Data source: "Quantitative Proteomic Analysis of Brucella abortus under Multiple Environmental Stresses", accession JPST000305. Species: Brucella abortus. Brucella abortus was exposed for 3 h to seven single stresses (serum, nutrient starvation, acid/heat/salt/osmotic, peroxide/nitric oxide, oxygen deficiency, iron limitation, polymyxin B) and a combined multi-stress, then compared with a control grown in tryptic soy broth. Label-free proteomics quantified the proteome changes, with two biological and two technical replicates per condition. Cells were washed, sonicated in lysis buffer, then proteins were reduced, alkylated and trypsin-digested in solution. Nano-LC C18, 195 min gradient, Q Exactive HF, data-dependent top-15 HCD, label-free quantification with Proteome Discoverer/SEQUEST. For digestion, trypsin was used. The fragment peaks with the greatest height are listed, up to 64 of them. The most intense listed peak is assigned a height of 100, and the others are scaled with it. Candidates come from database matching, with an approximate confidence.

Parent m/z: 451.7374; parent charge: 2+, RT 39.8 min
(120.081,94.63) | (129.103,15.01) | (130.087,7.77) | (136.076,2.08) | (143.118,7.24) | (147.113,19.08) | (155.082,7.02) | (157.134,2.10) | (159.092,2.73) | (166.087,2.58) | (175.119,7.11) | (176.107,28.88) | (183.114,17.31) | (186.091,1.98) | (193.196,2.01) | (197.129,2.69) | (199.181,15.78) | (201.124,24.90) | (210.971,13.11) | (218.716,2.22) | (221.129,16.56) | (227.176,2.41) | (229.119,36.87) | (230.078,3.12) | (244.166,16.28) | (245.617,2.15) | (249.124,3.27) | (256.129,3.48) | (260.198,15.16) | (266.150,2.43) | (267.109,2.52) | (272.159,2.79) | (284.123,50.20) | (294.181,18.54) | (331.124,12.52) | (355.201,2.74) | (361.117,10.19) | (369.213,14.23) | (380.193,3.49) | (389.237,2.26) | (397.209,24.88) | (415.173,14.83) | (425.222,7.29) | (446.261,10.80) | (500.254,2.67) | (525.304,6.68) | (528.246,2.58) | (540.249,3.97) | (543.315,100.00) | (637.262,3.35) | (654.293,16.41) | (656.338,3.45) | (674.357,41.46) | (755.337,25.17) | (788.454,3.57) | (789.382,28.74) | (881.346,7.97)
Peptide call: LDMPGEIK
Certainty: secure, 99%
Chemical formula: C39H67N9O13S
Precursor mass error: +2.6 ppm
Matched intensity: 49%
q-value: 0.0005
Protein's organism: Brucella abortus
Observed mass: 901.460 Da
Identified fragments: 129.103: y1-18; 130.087: y1-17; 147.113: y1; 201.124: a2; 229.119: b2; 260.198: y2; 272.159: y5^2; 284.123: PGE internal; 389.237: y3; 397.209: PGEI internal; 446.261: y4; 525.304: y5-18; 543.315: y5; 656.338: y6-18; 674.357: y6; 789.382: y7
Further peaks fit a co-eluting peptide: FTNDMFK [z=2] - 249.124: b2; 294.181: y2; 425.222: y3; 540.249: y4; 654.293: y5; 755.337: y6